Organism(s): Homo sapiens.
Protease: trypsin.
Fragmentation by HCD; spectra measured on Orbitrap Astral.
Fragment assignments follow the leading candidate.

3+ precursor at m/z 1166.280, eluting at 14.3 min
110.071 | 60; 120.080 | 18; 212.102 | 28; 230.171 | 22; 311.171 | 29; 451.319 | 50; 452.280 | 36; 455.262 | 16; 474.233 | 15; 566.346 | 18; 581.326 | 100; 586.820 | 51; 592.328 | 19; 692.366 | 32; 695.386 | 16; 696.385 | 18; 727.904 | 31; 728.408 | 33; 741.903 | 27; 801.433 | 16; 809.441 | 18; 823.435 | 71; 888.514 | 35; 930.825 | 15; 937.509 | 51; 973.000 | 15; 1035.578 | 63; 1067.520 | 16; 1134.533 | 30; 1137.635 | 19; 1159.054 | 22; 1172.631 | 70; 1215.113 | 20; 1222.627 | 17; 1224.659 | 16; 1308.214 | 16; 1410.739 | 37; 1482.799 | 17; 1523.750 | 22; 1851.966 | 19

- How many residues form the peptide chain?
  A total of 25 residues.

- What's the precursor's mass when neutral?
  From (m/z − 1.00728) × 3 we get 3495.818 Da.

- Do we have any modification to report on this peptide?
  Yes, the peptide bears a TMTpro tag on the N-terminus, carbamidomethylation on C17 and a TMTpro tag on K25.

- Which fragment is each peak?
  {"Imm-H": 110.07, "Imm-F": 120.08, "int(PN)": 212.10, "int(PNV)": 311.17, "y1": 451.32, "b1": 452.28, "int(PPLF)": 455.26, "int(PNVY)": 474.23, "y2": 566.35, "b2": 581.33, "b7++": 586.82, "b9++": 692.37, "y3": 695.39, "b10++": 741.90, "b11++": 823.44, "b5": 888.51, "y5": 937.51, "b6": 1035.58, "y7": 1137.64, "b7": 1172.63, "b19-H2O++": 1215.11, "y19-H2O++": 1222.63, "y9": 1410.74, "b10": 1482.80, "b24++": 1523.75, "y14": 1851.97}

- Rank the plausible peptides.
  * (+304.21)-FEPPLFHPNVYPSGTVC(+57.02)LSILEEDK(+304.21) 99%